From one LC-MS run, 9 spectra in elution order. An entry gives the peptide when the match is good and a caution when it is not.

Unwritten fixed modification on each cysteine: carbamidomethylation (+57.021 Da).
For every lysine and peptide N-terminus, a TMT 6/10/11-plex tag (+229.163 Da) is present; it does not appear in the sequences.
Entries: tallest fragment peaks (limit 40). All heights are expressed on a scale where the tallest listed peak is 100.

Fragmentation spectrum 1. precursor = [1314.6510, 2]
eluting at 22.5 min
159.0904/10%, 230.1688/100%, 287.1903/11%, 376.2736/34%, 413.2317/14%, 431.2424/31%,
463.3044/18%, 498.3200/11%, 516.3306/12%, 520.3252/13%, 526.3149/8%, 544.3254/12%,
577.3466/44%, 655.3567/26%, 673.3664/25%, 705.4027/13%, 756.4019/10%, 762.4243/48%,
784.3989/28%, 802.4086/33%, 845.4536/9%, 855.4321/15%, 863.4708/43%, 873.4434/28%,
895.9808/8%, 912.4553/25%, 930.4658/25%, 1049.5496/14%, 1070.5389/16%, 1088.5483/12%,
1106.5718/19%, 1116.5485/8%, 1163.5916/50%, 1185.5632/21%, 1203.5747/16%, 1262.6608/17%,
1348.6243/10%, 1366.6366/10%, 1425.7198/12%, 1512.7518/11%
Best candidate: none found

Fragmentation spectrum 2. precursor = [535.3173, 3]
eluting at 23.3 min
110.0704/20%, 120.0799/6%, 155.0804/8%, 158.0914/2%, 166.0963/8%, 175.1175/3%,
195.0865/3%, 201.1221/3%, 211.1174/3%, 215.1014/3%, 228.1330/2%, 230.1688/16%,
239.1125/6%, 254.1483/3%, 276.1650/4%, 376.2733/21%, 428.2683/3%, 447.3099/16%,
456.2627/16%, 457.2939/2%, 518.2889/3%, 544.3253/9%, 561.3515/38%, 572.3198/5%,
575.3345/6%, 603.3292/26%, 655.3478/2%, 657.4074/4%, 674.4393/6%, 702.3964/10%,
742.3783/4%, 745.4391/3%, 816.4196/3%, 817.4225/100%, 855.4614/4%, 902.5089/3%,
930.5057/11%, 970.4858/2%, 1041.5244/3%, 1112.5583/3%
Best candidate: PEFVDIINAK
Probability correct: 99%
Assignments:
110.0704/20% <?>, 120.0799/6% <Imm-F>, 155.0804/8% <?>, 158.0914/2% <?>, 166.0963/8% <?>, 175.1175/3% <?>,
195.0865/3% <?>, 201.1221/3% <?>, 211.1174/3% <?>, 215.1014/3% <internal VD>, 228.1330/2% <internal IN>, 230.1688/16% <whole tag>,
239.1125/6% <?>, 254.1483/3% <?>, 276.1650/4% <?>, 376.2733/21% <y1>, 428.2683/3% <a2>, 447.3099/16% <y2>,
456.2627/16% <b2>, 457.2939/2% <?>, 518.2889/3% <?>, 544.3253/9% <y3-NH3>, 561.3515/38% <y3>, 572.3198/5% <?>,
575.3345/6% <a3>, 603.3292/26% <b3>, 655.3478/2% <?>, 657.4074/4% <y4-NH3>, 674.4393/6% <y4>, 702.3964/10% <b4>,
742.3783/4% <?>, 745.4391/3% <?>, 816.4196/3% <?>, 817.4225/100% <b5>, 855.4614/4% <?>, 902.5089/3% <a6>,
930.5057/11% <b6>, 970.4858/2% <?>, 1041.5244/3% <?>, 1112.5583/3% <?>

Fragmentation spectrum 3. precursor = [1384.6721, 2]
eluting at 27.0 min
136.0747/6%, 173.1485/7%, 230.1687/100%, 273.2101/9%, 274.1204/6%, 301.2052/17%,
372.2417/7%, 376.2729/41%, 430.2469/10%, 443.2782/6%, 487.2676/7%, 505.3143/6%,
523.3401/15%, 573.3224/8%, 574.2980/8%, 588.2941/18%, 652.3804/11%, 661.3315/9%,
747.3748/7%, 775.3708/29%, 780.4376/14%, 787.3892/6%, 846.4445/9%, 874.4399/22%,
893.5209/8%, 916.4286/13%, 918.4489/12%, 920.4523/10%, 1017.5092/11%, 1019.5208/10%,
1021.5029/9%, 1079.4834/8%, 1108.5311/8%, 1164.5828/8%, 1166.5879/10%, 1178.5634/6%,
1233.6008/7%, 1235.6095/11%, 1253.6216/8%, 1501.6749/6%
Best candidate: WGDAGAEYVVESTGNFTTM[Oxidation]EK selected as M+2
Probability correct: 55%
Competing matches: WGDAGAEYVMESTGVFTTMEK selected as M+1 [30%]
More than one peptide fits the precursor and some of the fragments.
Assignments under the best match:
136.0747/6% <Imm-Y>, 173.1485/7% <?>, 230.1687/100% <whole tag>, 273.2101/9% <?>, 274.1204/6% <?>, 301.2052/17% <?>,
372.2417/7% <?>, 376.2729/41% <y1>, 430.2469/10% <?>, 443.2782/6% <?>, 487.2676/7% <?>, 505.3143/6% <y2>,
523.3401/15% <?>, 573.3224/8% <?>, 574.2980/8% <?>, 588.2941/18% <b3>, 652.3804/11% <?>, 661.3315/9% <?>,
747.3748/7% <?>, 775.3708/29% <?>, 780.4376/14% <?>, 787.3892/6% <b6>, 846.4445/9% <?>, 874.4399/22% <?>,
893.5209/8% <?>, 916.4286/13% <b7>, 918.4489/12% <?>, 920.4523/10% <?>, 1017.5092/11% <?>, 1019.5208/10% <?>,
1021.5029/9% <?>, 1079.4834/8% <b8>, 1108.5311/8% <?>, 1164.5828/8% <?>, 1166.5879/10% <?>, 1178.5634/6% <b9>,
1233.6008/7% <?>, 1235.6095/11% <?>, 1253.6216/8% <?>, 1501.6749/6% <?>

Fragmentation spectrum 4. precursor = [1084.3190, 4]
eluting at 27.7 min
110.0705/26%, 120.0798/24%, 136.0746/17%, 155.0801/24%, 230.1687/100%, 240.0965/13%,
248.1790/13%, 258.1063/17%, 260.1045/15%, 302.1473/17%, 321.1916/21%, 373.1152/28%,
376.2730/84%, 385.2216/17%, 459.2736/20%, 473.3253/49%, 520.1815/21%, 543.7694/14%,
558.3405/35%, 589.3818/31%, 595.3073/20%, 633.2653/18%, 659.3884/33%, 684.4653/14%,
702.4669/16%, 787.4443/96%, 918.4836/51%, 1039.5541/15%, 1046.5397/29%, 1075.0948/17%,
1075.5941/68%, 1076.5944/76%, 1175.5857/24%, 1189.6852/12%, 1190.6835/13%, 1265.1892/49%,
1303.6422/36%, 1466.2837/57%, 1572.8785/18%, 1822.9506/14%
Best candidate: TQVTQMQEQVPGFTPGLAILQVGDRDDSNLYINVK selected as M+1
Probability correct: 90%
Assignments:
110.0705/26% <?>, 120.0798/24% <Imm-F>, 136.0746/17% <Imm-Y>, 155.0801/24% <internal PG>, 230.1687/100% <whole tag>, 240.0965/13% <internal QE-H2O>,
248.1790/13% <?>, 258.1063/17% <internal QE>, 260.1045/15% <internal QM>, 302.1473/17% <internal PGF>, 321.1916/21% <?>, 373.1152/28% <?>,
376.2730/84% <y1>, 385.2216/17% <?>, 459.2736/20% <b2>, 473.3253/49% <?>, 520.1815/21% <?>, 543.7694/14% <?>,
558.3405/35% <b3>, 589.3818/31% <y3>, 595.3073/20% <?>, 633.2653/18% <?>, 659.3884/33% <b4>, 684.4653/14% <?>,
702.4669/16% <y4>, 787.4443/96% <b5>, 918.4836/51% <b6>, 1039.5541/15% <y16(2+)>, 1046.5397/29% <b7>, 1075.0948/17% <?>,
1075.5941/68% <?>, 1076.5944/76% <?>, 1175.5857/24% <b8>, 1189.6852/12% <?>, 1190.6835/13% <?>, 1265.1892/49% <y21(2+)>,
1303.6422/36% <b9>, 1466.2837/57% <y25(2+)>, 1572.8785/18% <?>, 1822.9506/14% <?>

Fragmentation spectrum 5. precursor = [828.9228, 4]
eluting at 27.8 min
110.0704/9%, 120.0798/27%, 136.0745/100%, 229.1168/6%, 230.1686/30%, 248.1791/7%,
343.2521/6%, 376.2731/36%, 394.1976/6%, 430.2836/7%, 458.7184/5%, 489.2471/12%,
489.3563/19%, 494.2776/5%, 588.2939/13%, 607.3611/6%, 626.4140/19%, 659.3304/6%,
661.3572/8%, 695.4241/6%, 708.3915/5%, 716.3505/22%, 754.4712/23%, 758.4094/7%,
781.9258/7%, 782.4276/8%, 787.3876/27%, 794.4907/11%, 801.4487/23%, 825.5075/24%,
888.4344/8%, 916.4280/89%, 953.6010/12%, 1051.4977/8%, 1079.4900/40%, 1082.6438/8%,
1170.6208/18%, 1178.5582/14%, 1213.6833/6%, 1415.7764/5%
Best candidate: WGDAGAEYVVESTGVFTTMEKAGAHLQ
Probability correct: 90%
Assignments:
110.0704/9% <Imm-H>, 120.0798/27% <Imm-F>, 136.0745/100% <Imm-Y>, 229.1168/6% <internal VE>, 230.1686/30% <whole tag>, 248.1791/7% <?>,
343.2521/6% <?>, 376.2731/36% <?>, 394.1976/6% <?>, 430.2836/7% <?>, 458.7184/5% <?>, 489.2471/12% <?>,
489.3563/19% <?>, 494.2776/5% <?>, 588.2939/13% <b3>, 607.3611/6% <?>, 626.4140/19% <?>, 659.3304/6% <b4>,
661.3572/8% <?>, 695.4241/6% <?>, 708.3915/5% <?>, 716.3505/22% <b5>, 754.4712/23% <?>, 758.4094/7% <?>,
781.9258/7% <?>, 782.4276/8% <?>, 787.3876/27% <b6>, 794.4907/11% <?>, 801.4487/23% <?>, 825.5075/24% <?>,
888.4344/8% <a7>, 916.4280/89% <b7>, 953.6010/12% <?>, 1051.4977/8% <a8>, 1079.4900/40% <b8>, 1082.6438/8% <?>,
1170.6208/18% <?>, 1178.5582/14% <b9>, 1213.6833/6% <?>, 1415.7764/5% <?>

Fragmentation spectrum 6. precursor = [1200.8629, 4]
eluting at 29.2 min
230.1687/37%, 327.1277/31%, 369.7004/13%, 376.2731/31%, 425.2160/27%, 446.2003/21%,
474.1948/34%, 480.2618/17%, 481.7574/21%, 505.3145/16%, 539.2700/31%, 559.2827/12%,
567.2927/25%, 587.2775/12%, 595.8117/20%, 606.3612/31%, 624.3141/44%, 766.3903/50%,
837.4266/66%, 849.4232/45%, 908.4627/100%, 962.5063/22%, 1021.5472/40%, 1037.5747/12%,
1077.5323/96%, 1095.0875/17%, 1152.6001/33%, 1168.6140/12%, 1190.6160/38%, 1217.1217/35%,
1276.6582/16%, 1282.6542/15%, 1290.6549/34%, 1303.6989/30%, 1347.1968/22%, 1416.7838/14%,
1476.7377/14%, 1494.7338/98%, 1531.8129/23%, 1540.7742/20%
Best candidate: SYSGPQIDILIDQGKDDEFLSN[Deamidated]GQLLPDNFIAACTEK
Probability correct: 80%
Competing matches: SYSGPQIDILIDQGKDDEFLSNGQLLPDNFIAACTEK selected as M+1 [5%]
The 1 Da shift has two readings: isotope or deamidation.
Assignments under the best match:
230.1687/37% <whole tag>, 327.1277/31% <internal PDN>, 369.7004/13% <?>, 376.2731/31% <y1>, 425.2160/27% <?>, 446.2003/21% <?>,
474.1948/34% <internal PDNF>, 480.2618/17% <b2>, 481.7574/21% <?>, 505.3145/16% <y2>, 539.2700/31% <?>, 559.2827/12% <?>,
567.2927/25% <b3>, 587.2775/12% <internal PDNFI>, 595.8117/20% <?>, 606.3612/31% <y3>, 624.3141/44% <b4>, 766.3903/50% <y4>,
837.4266/66% <y5>, 849.4232/45% <b6>, 908.4627/100% <y6>, 962.5063/22% <b7>, 1021.5472/40% <y7>, 1037.5747/12% <b15(2+)>,
1077.5323/96% <b8>, 1095.0875/17% <b16(2+)>, 1152.6001/33% <b17(2+)>, 1168.6140/12% <y8>, 1190.6160/38% <b9>, 1217.1217/35% <b18(2+)>,
1276.6582/16% <?>, 1282.6542/15% <y9>, 1290.6549/34% <b19(2+)>, 1303.6989/30% <b10>, 1347.1968/22% <b20(2+)>, 1416.7838/14% <b11>,
1476.7377/14% <b23(2+)>, 1494.7338/98% <y11>, 1531.8129/23% <b12>, 1540.7742/20% <b24(2+)>

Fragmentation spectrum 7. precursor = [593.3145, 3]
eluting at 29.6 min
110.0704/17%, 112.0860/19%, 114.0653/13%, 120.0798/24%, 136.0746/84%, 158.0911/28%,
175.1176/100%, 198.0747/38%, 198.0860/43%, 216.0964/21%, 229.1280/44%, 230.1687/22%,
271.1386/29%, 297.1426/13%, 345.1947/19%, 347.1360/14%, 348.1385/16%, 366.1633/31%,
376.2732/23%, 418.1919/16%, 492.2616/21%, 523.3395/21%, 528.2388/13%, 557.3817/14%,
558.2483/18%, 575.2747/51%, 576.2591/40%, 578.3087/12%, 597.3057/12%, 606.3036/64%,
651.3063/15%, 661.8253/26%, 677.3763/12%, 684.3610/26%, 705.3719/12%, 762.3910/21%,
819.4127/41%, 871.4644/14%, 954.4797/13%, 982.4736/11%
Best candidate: DFNVGGYIQAVLD[Dehydrated]R
Probability correct: 60%
Assignments:
110.0704/17% <?>, 112.0860/19% <Imm-R-NH3>, 114.0653/13% <?>, 120.0798/24% <Imm-F>, 136.0746/84% <Imm-Y>, 158.0911/28% <y1-NH3>,
175.1176/100% <y1>, 198.0747/38% <?>, 198.0860/43% <?>, 216.0964/21% <?>, 229.1280/44% <?>, 230.1687/22% <whole tag>,
271.1386/29% <internal NVG>, 297.1426/13% <?>, 345.1947/19% <b1>, 347.1360/14% <?>, 348.1385/16% <?>, 366.1633/31% <?>,
376.2732/23% <?>, 418.1919/16% <?>, 492.2616/21% <b2>, 523.3395/21% <?>, 528.2388/13% <?>, 557.3817/14% <?>,
558.2483/18% <?>, 575.2747/51% <?>, 576.2591/40% <?>, 578.3087/12% <a3>, 597.3057/12% <?>, 606.3036/64% <b3>,
651.3063/15% <?>, 661.8253/26% <?>, 677.3763/12% <a4>, 684.3610/26% <?>, 705.3719/12% <b4>, 762.3910/21% <b5>,
819.4127/41% <b6>, 871.4644/14% <?>, 954.4797/13% <a7>, 982.4736/11% <b7>

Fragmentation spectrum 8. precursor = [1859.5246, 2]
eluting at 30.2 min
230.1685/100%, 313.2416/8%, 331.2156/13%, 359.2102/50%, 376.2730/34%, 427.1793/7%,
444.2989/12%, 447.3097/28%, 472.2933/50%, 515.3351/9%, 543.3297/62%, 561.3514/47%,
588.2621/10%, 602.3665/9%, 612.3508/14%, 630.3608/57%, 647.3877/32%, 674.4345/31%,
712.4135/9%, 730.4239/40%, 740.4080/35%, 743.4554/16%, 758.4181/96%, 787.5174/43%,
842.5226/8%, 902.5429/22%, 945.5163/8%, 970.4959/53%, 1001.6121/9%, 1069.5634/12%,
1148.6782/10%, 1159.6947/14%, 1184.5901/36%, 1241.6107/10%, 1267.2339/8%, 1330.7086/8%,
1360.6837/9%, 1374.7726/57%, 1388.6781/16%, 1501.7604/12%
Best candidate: ELASQPDVDGFLVGGASLKPEFVDIINAK selected as M+1
Probability correct: 99%
Assignments:
230.1685/100% <whole tag>, 313.2416/8% <?>, 331.2156/13% <a1>, 359.2102/50% <b1>, 376.2730/34% <y1>, 427.1793/7% <internal PDVD>,
444.2989/12% <a2>, 447.3097/28% <y2>, 472.2933/50% <b2>, 515.3351/9% <a3>, 543.3297/62% <b3>, 561.3514/47% <y3>,
588.2621/10% <internal PEFVD>, 602.3665/9% <a4>, 612.3508/14% <b4-H2O>, 630.3608/57% <b4>, 647.3877/32% <?>, 674.4345/31% <y4>,
712.4135/9% <?>, 730.4239/40% <a5>, 740.4080/35% <b5-H2O>, 743.4554/16% <?>, 758.4181/96% <b5>, 787.5174/43% <y5>,
842.5226/8% <?>, 902.5429/22% <y6>, 945.5163/8% <?>, 970.4959/53% <b7>, 1001.6121/9% <y7>, 1069.5634/12% <b8>,
1148.6782/10% <y8>, 1159.6947/14% <?>, 1184.5901/36% <b9>, 1241.6107/10% <b10>, 1267.2339/8% <y20(2+)>, 1330.7086/8% <?>,
1360.6837/9% <a11>, 1374.7726/57% <y10>, 1388.6781/16% <b11>, 1501.7604/12% <b12>

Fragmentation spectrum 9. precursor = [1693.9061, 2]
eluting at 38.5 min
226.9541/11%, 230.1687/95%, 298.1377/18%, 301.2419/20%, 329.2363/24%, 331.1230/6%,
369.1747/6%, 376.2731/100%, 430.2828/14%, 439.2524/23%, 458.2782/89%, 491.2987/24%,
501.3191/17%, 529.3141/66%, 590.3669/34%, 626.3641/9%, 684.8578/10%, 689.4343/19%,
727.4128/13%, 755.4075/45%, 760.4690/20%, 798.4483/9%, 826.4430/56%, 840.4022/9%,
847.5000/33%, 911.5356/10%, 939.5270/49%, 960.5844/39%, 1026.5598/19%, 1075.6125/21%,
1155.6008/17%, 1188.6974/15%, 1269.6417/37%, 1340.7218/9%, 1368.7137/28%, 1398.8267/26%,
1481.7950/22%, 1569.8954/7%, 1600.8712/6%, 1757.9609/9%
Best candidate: VEAPEALSENVLFGMGNPLLDISAVVDK selected as M+1
Probability correct: 99%
Assignments:
226.9541/11% <?>, 230.1687/95% <whole tag>, 298.1377/18% <internal EAP>, 301.2419/20% <a1>, 329.2363/24% <b1>, 331.1230/6% <internal SEN>,
369.1747/6% <internal APEA>, 376.2731/100% <y1>, 430.2828/14% <a2>, 439.2524/23% <internal PLLD>, 458.2782/89% <b2>, 491.2987/24% <y2>,
501.3191/17% <a3>, 529.3141/66% <b3>, 590.3669/34% <y3>, 626.3641/9% <b4>, 684.8578/10% <?>, 689.4343/19% <y4>,
727.4128/13% <a5>, 755.4075/45% <b5>, 760.4690/20% <y5>, 798.4483/9% <a6>, 826.4430/56% <b6>, 840.4022/9% <?>,
847.5000/33% <y6>, 911.5356/10% <a7>, 939.5270/49% <b7>, 960.5844/39% <y7>, 1026.5598/19% <b8>, 1075.6125/21% <y8>,
1155.6008/17% <b9>, 1188.6974/15% <y9>, 1269.6417/37% <b10>, 1340.7218/9% <a11>, 1368.7137/28% <b11>, 1398.8267/26% <y11>,
1481.7950/22% <b12>, 1569.8954/7% <y13>, 1600.8712/6% <?>, 1757.9609/9% <y15>

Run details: They suggest casein labelled with tandem mass tags (TMT) and measured in four runs, possibly as a method or standard test. Enzymatic digestion was performed using trypsin. Fragmentation type: HCD.